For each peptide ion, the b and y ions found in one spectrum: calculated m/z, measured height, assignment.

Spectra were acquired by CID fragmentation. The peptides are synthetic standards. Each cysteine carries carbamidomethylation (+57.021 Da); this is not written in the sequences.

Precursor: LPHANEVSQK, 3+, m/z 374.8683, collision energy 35
<peaks>
(147.113) 4 <y1+>
(181.605) 1 <y3++>
(211.144) 2 <b2+>
(231.140) 3 <y4++>
(267.145) 5 <b5++>
(275.171) 2 <y2+>
(331.666) 11 <b6++>
(348.203) 5 <b3+>
(352.682) 4 <y6++>
(362.203) 46 <y3+>
(381.201) 4 <b7++>
(419.240) 2 <b4+>
(424.717) 3 <b8++>
(456.730) 6 <y8++>
(461.272) 20 <y4+>
(488.746) 3 <b9++>
(505.257) 100 <y9++>
(533.283) 3 <b5+>
(590.314) 3 <y5+>
(662.326) 11 <b6+>
</peaks>

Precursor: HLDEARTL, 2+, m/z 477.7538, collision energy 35
<peaks>
(251.150) 53 <b2+>
(361.683) 6 <b6++>
(366.177) 7 <b3+>
(389.251) 2 <y3+>
(412.206) 5 <b7++>
(460.288) 28 <y4+>
(495.220) 10 <b4+>
(589.330) 17 <y5+>
(704.357) 100 <y6+>
(817.441) 31 <y7+>
</peaks>

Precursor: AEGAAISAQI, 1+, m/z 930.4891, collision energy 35
<peaks>
(329.146) 1 <b4+>
(331.198) 2 <y3+>
(400.183) 3 <b5+>
(513.267) 5 <b6+>
(600.299) 24 <b7+>
(602.351) 10 <y6+>
(671.336) 8 <b8+>
(673.388) 12 <y7+>
(730.409) 2 <y8+>
(799.394) 100 <b9+>
(859.452) 1 <y9+>
</peaks>

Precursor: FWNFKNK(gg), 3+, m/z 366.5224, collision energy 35
<peaks>
(131.081) 2 <y1++>
(188.103) 6 <y2++>
(252.150) 6 <y3++>
(261.156) 32 <y1+>
(325.685) 33 <y4++>
(334.155) 100 <b2+>
(375.199) 63 <y2+>
(382.706) 73 <y5++>
(419.206) 22 <b6++>
(448.198) 19 <b3+>
(475.746) 48 <y6++>
(503.294) 28 <y3+>
(595.266) 16 <b4+>
(650.362) 22 <y4+>
(723.361) 5 <b5+>
(764.405) 2 <y5+>
(837.404) 1 <b6+>
</peaks>